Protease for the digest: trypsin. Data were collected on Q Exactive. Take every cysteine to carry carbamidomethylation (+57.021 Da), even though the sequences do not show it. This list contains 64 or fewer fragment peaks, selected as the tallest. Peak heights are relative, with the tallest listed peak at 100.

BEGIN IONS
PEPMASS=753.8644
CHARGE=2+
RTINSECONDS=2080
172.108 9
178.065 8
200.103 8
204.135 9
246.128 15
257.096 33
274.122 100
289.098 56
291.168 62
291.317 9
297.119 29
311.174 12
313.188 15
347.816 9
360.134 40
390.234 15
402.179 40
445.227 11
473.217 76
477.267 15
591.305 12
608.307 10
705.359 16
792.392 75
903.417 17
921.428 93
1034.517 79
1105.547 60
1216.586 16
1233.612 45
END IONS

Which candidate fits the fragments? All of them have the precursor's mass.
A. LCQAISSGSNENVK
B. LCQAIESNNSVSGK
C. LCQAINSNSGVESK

Option B: LCQAIESNNSVSGK. Looking at matched b and y ions, we get 7 for A, 15 for B and 7 for C.

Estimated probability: 99%
Explained peaks:
- int. QA-CO, 172.11
- int. QA, 200.10
- y2, 204.14
- a2, 246.13
- b2, 274.12
- int. CQ, 289.10
- y3, 291.17
- int. QAI, 313.19
- int. CQA, 360.13
- y4, 390.23
- b3, 402.18
- a4, 445.23
- b4, 473.22
- y5, 477.27
- y6, 591.31
- y12-H2O(2+), 608.31
- y7, 705.36
- y8, 792.39
- y9-H2O, 903.42
- y9, 921.43
- y10, 1034.52
- y11, 1105.55
- b11, 1216.59
- y12, 1233.61